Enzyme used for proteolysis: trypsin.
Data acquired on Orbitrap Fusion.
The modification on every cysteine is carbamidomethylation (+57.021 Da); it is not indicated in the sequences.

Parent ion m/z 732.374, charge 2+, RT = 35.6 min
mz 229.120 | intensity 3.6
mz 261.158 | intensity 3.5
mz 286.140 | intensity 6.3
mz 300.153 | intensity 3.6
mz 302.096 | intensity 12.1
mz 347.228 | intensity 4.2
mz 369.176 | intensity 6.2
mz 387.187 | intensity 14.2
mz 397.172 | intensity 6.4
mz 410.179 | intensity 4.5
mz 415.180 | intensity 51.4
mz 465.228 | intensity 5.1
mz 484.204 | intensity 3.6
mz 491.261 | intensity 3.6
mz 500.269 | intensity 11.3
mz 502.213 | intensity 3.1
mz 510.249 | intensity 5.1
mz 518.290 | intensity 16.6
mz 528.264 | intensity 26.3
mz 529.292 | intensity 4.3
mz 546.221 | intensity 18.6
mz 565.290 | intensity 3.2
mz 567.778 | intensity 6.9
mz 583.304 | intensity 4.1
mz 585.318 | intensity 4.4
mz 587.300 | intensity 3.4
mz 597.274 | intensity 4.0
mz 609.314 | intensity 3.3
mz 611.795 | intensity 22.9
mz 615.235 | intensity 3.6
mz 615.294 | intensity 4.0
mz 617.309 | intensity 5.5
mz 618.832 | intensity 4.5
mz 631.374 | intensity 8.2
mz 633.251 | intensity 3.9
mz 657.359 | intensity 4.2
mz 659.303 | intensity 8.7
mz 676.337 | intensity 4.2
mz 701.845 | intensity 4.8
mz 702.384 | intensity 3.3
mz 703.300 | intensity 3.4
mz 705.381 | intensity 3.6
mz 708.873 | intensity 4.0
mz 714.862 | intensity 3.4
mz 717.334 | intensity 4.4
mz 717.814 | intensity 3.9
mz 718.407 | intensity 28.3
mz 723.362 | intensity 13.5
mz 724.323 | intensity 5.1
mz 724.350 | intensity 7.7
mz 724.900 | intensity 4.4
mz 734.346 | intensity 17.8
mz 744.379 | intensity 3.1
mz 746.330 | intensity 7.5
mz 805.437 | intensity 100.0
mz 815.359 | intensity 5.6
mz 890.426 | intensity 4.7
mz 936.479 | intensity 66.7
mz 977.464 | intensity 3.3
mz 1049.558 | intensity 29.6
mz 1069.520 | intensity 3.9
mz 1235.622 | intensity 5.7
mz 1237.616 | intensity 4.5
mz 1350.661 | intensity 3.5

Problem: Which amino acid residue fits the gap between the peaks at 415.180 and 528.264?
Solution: That is a gap of 113.084, so it matches leucine or isoleucine (L/I) (residue mass 113.084).

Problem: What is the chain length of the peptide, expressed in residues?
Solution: Residue count: 14.

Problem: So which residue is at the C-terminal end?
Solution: K, lysine.

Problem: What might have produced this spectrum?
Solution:
1. IDGELMSSLGNSIK (0.99)

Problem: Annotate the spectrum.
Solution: 229.120 is b2 | 286.140 is b3 | 300.153 is GEL internal | 302.096 is DGE internal | 347.228 is y3 | 387.187 is a4 | 397.172 is b4-H2O | 415.180 is b4 | 500.269 is a5 | 510.249 is b5-H2O | 518.290 is y5 | 528.264 is b5 | 609.314 is y12-H2O²⁺ | 631.374 is y6 | 659.303 is b6 | 718.407 is y7 | 723.362 is precursor-H2O²⁺ | 746.330 is b7 | 805.437 is y8 | 815.359 is b8-H2O | 936.479 is y9 | 1049.558 is y10 | 1235.622 is y12 | 1350.661 is y13

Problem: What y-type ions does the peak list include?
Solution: y3, y5, y6, y7, y8, y9, y10, y12 and y13.

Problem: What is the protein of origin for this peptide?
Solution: GldL (BB050_00768, A0A1G5KD82, Flavobacterium anhuiense), residues 109 to 122.

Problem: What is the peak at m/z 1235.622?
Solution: For m/z 1235.622, the assignment is y12: the last 12 residues (GELMSSLGNSIK), charge 1+.

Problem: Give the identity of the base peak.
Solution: That peak, m/z 805.437, is y8: the last 8 residues (SSLGNSIK), charge 1+.